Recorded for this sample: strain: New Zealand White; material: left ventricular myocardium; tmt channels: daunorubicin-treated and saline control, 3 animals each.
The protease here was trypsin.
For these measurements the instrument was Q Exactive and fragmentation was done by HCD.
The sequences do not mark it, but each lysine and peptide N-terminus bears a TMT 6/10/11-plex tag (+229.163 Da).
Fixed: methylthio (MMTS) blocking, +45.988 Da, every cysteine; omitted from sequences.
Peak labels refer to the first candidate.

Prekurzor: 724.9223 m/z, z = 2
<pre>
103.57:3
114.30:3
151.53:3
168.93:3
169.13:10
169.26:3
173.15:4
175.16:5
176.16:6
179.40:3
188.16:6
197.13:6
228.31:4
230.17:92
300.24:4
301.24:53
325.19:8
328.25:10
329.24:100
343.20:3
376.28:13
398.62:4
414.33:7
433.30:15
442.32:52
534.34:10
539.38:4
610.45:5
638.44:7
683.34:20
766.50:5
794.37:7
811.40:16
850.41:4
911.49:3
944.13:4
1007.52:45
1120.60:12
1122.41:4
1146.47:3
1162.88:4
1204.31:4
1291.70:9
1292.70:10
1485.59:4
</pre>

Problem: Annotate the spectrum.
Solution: 169.13 is internal PV-CO, 197.13 is internal PV, 230.17 is tag ion, 301.24 is a1, 325.19 is internal PVQ, 329.24 is b1, 376.28 is y1, 414.33 is a2, 433.30 is y2, 442.32 is b2, 534.34 is y3, 539.38 is b3, 610.45 is a4, 638.44 is b4, 683.34 is y4, 766.50 is b5, 794.37 is y5-NH3, 811.40 is y5, 1007.52 is y7, 1120.60 is y8

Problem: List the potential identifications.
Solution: VLPVQCTGK
Est. probability: 99%